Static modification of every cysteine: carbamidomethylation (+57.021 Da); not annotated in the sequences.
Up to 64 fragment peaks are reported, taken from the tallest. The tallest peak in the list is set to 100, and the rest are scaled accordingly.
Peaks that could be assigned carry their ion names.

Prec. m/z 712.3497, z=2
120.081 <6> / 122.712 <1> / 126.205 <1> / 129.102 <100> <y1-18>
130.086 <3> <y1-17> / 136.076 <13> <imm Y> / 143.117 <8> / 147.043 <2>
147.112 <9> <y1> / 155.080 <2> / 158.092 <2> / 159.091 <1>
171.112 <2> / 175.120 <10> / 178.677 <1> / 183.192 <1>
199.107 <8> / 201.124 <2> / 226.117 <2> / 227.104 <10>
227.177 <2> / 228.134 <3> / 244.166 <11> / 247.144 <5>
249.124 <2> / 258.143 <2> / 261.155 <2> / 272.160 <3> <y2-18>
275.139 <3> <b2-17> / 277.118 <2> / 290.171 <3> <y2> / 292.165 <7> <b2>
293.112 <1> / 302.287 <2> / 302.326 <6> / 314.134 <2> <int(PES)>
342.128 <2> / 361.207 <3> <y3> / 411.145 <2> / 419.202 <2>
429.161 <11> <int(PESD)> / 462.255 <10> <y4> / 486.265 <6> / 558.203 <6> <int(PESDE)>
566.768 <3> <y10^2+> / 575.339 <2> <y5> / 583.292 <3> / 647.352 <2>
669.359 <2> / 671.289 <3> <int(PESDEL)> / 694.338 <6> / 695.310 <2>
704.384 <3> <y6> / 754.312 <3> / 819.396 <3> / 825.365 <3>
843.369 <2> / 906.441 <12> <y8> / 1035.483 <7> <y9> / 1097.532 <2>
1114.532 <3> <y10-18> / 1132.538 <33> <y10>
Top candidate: YKPESDELTAE(+14.02)K - 90%
Modifications: methylation on E11; Calculated monoisotopic mass: 1422.6878 Da; Error: -2.1 ppm; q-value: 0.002; Species: Mus musculus; Precursor neutral mass: 1422.685 Da

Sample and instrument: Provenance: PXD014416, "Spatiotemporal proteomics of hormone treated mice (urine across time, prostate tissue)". This one is from Mus musculus. Recorded for this sample: material: prostate; treatment: untreated; time: 8 weeks. Digestion enzyme: trypsin. Recorded with HCD fragmentation (instrument: Q Exactive).